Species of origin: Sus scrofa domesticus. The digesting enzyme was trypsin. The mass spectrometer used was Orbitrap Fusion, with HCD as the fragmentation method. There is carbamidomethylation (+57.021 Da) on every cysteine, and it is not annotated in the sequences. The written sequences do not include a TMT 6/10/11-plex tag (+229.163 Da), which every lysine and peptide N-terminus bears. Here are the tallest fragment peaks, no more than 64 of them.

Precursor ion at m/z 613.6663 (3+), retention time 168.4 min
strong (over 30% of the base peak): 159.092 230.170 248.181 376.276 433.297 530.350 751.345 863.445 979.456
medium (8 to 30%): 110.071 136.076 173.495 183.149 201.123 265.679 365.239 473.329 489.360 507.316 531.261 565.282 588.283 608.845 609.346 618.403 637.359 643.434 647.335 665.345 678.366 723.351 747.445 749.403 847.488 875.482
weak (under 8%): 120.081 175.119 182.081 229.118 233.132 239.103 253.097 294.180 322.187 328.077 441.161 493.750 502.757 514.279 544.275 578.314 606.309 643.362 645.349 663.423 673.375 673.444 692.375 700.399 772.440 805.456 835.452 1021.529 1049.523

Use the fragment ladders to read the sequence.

Converting the precursor at m/z 613.6663 (3+) to neutral mass gives 1837.977 Da.

y series, C-terminal end first, starting from the mass of water plus a proton (19.018):
y1 376.276: +357.258 = K(+229.16)
y2 433.297: +57.021 = G
y3 530.350: +97.053 = P
y4 643.434: +113.084 = L/I
From the last y ion to the whole peptide (MH+): 1195.55 = residues left unassigned

b ions: N-terminus first, starting mass one proton (1.007):
b(n) 565.282: +564.275 = residues left unassigned
b(n) 678.366: +113.084 = L/I
b(n) 749.403: +71.037 = A
b(n) 863.445: +114.042 = N
b(n) 1049.523: +186.078 = W

Between the cleavages of b 1049.523 and y 643.434, by the precursor mass: 147.03 = M(+15.99)

Partial sequence: (564.275 Da)LANWM[Oxidation]LPGK. L = Leu or Ile.

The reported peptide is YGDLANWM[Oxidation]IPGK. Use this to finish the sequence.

- [TMT6plex]-YGD: calculated 564.275, observed 564.275
Calculated mass 1837.980 Da; observed 1837.977 Da.

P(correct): 0.99
Annotation: 136.076 -> imm. Y; 159.092 -> imm. W; 201.123 -> internal DL-CO; 229.118 -> internal DL; 230.170 -> whole tag; 265.679 -> y3++; 365.239 -> a1; 376.276 -> y1; 433.297 -> y2; 530.350 -> y3; 565.282 -> b3; 643.434 -> y4; 678.366 -> b4; 749.403 -> b5; 835.452 -> a6; 863.445 -> b6; 1021.529 -> a7; 1049.523 -> b7